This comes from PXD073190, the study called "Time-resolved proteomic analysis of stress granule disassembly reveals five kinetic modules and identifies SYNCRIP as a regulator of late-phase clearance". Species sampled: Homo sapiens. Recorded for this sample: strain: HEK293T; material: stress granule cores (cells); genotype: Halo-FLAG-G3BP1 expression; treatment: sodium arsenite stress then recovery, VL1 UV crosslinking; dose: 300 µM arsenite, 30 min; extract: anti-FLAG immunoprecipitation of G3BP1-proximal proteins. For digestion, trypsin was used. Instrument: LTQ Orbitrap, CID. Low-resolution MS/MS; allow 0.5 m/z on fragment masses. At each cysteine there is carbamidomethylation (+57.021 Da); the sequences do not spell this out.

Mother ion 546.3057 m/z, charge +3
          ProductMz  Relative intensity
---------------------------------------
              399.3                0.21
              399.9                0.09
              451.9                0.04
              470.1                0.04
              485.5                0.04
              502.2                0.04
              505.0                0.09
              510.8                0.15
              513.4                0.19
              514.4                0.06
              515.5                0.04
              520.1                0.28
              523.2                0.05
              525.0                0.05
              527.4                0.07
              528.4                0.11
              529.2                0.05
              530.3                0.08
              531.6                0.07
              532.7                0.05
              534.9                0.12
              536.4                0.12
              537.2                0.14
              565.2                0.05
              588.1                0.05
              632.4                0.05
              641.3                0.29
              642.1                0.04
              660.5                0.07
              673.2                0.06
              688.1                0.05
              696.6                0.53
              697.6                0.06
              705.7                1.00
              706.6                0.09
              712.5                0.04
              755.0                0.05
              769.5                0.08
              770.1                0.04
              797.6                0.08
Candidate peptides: {"VKELELKHEQQQK": "very strong, 99%"}
Mods: none
Chemical formula: C71H121N21O23
Explained intensity: 56%
Bonds covered: 6 of 12
Source protein: Kinesin-like protein KIF7 (KIF7, Q2M1P5)
Observed mass: 1635.895 Da
Annotated peaks: y6++ = 399.3 | y4-H2O or y12+++ = 513.4 | y8++ = 520.1 | y10++ = 641.3 | y5 = 660.5 | y11-H2O++ = 696.6 | y11++ = 705.7 | b6 = 712.5 | y6 = 797.6